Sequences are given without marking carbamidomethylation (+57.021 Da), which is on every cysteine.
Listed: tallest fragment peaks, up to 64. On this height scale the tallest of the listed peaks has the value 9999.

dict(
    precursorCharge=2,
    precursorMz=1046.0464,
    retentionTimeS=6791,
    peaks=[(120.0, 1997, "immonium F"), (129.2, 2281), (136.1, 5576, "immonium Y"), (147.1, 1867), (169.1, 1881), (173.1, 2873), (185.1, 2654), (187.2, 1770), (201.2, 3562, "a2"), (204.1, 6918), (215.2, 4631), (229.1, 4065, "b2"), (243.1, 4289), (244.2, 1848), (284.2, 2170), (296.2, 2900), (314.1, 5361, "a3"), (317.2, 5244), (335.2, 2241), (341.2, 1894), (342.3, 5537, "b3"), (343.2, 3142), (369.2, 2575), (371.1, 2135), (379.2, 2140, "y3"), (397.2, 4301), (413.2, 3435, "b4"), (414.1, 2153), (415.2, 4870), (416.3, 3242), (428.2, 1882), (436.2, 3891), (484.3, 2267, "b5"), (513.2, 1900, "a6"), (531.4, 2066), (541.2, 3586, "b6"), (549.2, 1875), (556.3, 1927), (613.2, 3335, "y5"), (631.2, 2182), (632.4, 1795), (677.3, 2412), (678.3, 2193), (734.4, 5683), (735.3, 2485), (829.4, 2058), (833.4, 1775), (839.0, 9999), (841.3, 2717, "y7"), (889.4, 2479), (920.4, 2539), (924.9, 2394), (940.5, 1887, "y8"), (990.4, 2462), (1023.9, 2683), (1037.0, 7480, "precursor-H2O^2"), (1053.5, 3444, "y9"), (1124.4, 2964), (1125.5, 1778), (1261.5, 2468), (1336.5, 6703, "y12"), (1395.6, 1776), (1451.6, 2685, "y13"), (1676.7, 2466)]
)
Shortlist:
1. DLIAAGVDPADIVLDYAGFR	high
Elemental formula: C95H147N23O30; Intensity explained: 34%; Bond coverage: 12 of 19; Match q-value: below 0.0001; Precursor neutral mass: 2090.078 Da; Order not shown by the fragments: D1-L2, P9-D11, L14-D15, Y16-A17, G18-R20

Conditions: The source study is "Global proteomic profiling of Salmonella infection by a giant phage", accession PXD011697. Material from Salmonella phage SPN3US was analysed. The study asks whether mass spectrometry can characterise the proteome of the giant Salmonella phage SPN3US during liquid infection of Salmonella Typhimurium. Cultures were infected with phage or mock-infected with buffer and sampled at several time points after infection. Whole-cell proteins were separated by SDS-PAGE and each lane was cut into slices for LC-MS/MS. Conditions of this sample: material: cells; medium: M9CA medium with glucose. Proteins were digested with trypsin. The peptides were measured on Orbitrap Fusion Lumos. Fragment m/z values are accurate only to about 0.5.